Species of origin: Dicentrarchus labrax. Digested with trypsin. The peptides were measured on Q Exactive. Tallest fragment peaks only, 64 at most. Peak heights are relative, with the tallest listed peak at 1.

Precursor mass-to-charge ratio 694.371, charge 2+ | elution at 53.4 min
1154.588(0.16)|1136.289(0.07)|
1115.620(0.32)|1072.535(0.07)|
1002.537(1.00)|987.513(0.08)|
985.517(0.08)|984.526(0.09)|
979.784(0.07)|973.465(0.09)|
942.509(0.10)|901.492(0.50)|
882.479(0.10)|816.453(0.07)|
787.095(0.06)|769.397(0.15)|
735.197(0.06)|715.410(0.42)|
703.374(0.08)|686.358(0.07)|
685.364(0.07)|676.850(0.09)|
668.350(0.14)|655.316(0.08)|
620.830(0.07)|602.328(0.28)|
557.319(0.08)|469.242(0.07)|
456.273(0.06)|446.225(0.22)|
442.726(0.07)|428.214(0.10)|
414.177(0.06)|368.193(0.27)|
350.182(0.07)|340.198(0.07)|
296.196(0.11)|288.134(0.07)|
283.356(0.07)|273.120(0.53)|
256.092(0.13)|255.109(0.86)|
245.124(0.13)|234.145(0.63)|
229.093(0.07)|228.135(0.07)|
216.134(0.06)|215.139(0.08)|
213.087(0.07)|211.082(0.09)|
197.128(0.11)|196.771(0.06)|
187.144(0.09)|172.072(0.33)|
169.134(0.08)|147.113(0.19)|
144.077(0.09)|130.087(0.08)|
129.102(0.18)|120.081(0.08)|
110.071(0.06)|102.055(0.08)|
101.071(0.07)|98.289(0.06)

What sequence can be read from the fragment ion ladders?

A neutral mass of 1386.727 Da follows from the precursor at m/z 694.371 with charge 2+.

y ions read from the C-terminal end; the starting point is water plus a proton (19.018):
y1 147.113: +128.095 = K
y2 234.145: +87.032 = S
y4 446.225: +212.080 = a gap that could be D + P
y5 602.328: +156.103 = R
y6 715.410: +113.082 = L/I
y7 901.492: +186.082 = W
y8 1002.537: +101.045 = T
y9 1115.620: +113.083 = L/I
Between the last y ion and the whole peptide (MH+): 272.11 = residues left unassigned

b ladder, read from the N-terminal end, beginning with a proton (1.007):
b2 172.072: +171.065 = a gap that could be G + N
b3 273.120: +101.048 = T
b(n) 942.509: +669.389 = residues left unassigned
b(n) 1154.588: +212.079 = a gap that could be D + P
Spacing between the final b ion and MH+ minus water: 215.14 = a gap that could be K + S

The steps fix [171.065 Da]TLTWLR[212.079 Da]SK, where a mass stands for residues that they leave open. Leu and Ile weigh the same, so both are written L.

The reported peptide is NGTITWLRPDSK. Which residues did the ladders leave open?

Gap 171.065 -> NG (171.064)
Gap 212.079 -> PD (212.080)
Its calculated mass is 1386.726 Da, and the precursor gives 1386.727.

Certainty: near certain
Fragment annotation: y1 +K = 147.113; y2 +S = 234.145; y4 +PD = 446.225; y5 +R = 602.328; y6 +L = 715.410; y7 +W = 901.492; y8 +T = 1002.537; y9 +I = 1115.620; b2 +NG = 172.072; b3 +T = 273.120; b8 = 942.509; b10 +PD = 1154.588; y1-H2O = 129.102; y1-NH3 = 130.087; y2-H2O = 216.134; y4-H2O = 428.214; y8-H2O = 984.526; y8-NH3 = 985.517; b3-H2O = 255.109; b3-NH3 = 256.092; b4-H2O = 368.193; b5-H2O = 469.242; b6-H2O = 655.316; a2 = 144.077; a3 = 245.124; prec-H2O(2+) = 685.364; internal TI-CO = 187.144; internal TI-H2O = 197.128; internal PD = 213.087; internal TI = 215.139; internal TW = 288.134; internal WLR = 456.273; internal TWLR = 557.319